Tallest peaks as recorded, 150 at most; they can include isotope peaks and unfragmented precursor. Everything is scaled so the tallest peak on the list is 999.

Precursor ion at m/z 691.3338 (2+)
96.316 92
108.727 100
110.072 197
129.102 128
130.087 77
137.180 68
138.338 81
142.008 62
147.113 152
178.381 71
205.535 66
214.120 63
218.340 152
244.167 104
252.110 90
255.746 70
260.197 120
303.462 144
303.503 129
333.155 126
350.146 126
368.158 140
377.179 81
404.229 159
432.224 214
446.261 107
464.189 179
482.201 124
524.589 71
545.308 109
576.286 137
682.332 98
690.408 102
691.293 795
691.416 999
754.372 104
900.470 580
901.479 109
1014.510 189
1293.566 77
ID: ETHNPELDLADK, 0.90
Calculated monoisotopic mass: 1380.6521 Da; Precursor mass error: +0.7 ppm; Matched intensity: 37%; Bonds covered: 5 of 11; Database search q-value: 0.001; Protein: Ras suppressor protein 1 (ics, Q9V428); Residues: 24-35; Organism: Drosophila melanogaster; Residues whose order the peaks leave open: E1-T2, P5-D8, L9-D11
Fragment annotation: y1 +K at 147.113; y4 +LAD at 446.261; y8 at 900.470; y9 +N at 1014.510; y10^2 +H at 576.286; b3 +ETH at 368.158; b4 +N at 482.201; y1-H2O at 129.102; y1-NH3 at 130.087; b3-H2O at 350.146; b4-H2O at 464.189; parent-H2O^2 at 682.332; int(HN) at 252.110; imm. H at 110.072; y8 iso1 at 901.479

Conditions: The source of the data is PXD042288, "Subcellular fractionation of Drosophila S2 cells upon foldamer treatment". The sample analysed here came from Drosophila melanogaster. Experimental condition: material: cultured cells; medium: Schneider's Drosophila medium; time: 48 h. The proteins were cleaved with trypsin. MS2 spectra: HCD, acquired on Q Exactive HF.